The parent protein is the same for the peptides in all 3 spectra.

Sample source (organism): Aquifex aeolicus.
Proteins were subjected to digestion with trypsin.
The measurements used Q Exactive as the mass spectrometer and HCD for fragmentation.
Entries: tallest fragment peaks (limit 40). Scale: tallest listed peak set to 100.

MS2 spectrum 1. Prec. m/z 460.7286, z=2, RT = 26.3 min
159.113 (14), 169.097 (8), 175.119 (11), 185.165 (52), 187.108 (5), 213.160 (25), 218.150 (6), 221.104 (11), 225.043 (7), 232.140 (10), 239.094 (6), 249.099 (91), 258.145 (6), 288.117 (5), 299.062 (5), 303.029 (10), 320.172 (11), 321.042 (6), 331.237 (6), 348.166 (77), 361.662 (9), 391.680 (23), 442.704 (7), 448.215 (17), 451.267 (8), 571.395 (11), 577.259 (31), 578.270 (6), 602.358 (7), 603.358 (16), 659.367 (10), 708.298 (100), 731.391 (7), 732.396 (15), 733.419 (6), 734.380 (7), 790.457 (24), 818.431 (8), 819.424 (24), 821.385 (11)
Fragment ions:
175.119  y1
185.165  a2
213.160  b2
232.140  y2
448.215  y4
577.259  y5
708.298  y6
821.385  y7
Best match: VIMESEGR
Estimated probability: 99%

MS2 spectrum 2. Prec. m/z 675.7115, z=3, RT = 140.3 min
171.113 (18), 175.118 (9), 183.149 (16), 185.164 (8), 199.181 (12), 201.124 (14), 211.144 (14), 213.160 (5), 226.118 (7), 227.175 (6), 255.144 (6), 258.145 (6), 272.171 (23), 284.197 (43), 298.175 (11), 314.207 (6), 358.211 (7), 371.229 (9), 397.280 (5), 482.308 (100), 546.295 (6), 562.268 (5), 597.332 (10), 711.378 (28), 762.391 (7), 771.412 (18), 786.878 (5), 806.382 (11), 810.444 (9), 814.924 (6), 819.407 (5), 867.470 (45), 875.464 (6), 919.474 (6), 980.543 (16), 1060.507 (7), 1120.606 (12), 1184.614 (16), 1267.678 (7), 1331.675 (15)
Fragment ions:
171.113  b2
175.118  y1
183.149  internal-PL-CO
199.181  internal-II-CO
201.124  internal-IS
211.144  internal-PL
227.175  internal-II
255.144  y2-NH3
272.171  y2
284.197  b3
298.175  internal-ISP
314.207  internal-IIS
358.211  internal-PLF
397.280  b4
482.308  y4
562.268  internal-PLFGM[Oxidation]
597.332  y5
711.378  y6
771.412  y14(2+)
810.444  y7
814.924  y15(2+)
867.470  y8
980.543  y9
1120.606  y11-CH4SO
1184.614  y11
1267.678  y12-CH4SO
1331.675  y12
Best match: GIIISPLFGM[Oxidation]LGVNDPIPR
Estimated probability: 99%

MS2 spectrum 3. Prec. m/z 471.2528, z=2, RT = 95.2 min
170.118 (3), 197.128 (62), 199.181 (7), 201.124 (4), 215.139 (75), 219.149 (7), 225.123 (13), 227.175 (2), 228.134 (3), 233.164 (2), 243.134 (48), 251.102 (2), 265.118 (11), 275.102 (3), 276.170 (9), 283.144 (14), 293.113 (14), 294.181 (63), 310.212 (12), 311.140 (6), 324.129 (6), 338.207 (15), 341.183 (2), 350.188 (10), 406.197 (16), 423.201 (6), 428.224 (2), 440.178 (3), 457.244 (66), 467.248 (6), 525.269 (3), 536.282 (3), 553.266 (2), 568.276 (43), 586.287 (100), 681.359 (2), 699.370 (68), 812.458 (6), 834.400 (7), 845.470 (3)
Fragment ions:
199.181  internal-LI-CO
215.139  a2
225.123  b2-H2O
227.175  internal-LI
243.134  b2
265.118  internal-EY-CO
275.102  internal-EY-H2O
276.170  y2-H2O
283.144  internal-YF-CO
293.113  internal-EY
294.181  y2
311.140  internal-YF
338.207  b3-H2O
341.183  y5-H2O(2+)
350.188  y5(2+)
406.197  internal-IEY
440.178  internal-EYF
457.244  y3
467.248  b4-H2O
553.266  internal-IEYF
568.276  y4-H2O
586.287  y4
681.359  y5-H2O
699.370  y5
812.458  y6
Best match: ELIEYFK
Estimated probability: 99%

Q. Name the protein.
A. Uncharacterized protein (aq_644, O66885).

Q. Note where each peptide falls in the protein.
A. ELIEYFK (43-49), GIIISPLFGMLGVNDPIPR (87-105), VIMESEGR (218-225).

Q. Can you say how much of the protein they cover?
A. The sequence coverage is 34 of 227 residues, equal to 15%.